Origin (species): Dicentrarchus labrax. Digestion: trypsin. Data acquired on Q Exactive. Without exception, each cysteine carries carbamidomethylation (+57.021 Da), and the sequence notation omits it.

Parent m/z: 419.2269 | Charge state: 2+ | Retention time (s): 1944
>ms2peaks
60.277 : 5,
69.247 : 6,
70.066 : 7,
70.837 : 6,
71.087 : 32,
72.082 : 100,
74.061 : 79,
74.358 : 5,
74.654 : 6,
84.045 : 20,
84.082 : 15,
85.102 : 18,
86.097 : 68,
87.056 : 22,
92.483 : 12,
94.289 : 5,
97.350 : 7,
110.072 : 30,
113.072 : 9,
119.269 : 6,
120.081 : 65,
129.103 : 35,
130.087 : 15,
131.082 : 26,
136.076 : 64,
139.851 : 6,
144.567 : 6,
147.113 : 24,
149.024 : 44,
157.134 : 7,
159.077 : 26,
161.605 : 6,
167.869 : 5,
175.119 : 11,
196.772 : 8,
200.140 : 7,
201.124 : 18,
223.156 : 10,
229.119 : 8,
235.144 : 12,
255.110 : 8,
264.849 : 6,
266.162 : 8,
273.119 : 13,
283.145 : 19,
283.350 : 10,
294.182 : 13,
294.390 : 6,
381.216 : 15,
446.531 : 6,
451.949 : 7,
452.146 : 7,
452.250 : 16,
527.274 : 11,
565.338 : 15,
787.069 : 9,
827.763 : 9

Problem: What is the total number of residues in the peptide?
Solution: 8 residues.

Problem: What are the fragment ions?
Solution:
a1: 74.061
Imm-K-NH3: 84.082
Imm-L/I: 86.097
Imm-N: 87.056
Imm-F: 120.081
y1-H2O: 129.103
y1-NH3: 130.087
a2: 131.082
y1: 147.113
b2: 159.077
b3-H2O: 255.110
b3: 273.119
y2: 294.182
y3: 381.216
y4: 452.250
y5: 565.338

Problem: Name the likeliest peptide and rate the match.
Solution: TGNLASFK, very strong, 99%

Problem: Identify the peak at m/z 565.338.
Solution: What appears at m/z 565.338 is y5, namely the last 5 residues (LASFK), charge 1+.

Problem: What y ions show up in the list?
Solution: y1, y2, y3, y4 and y5.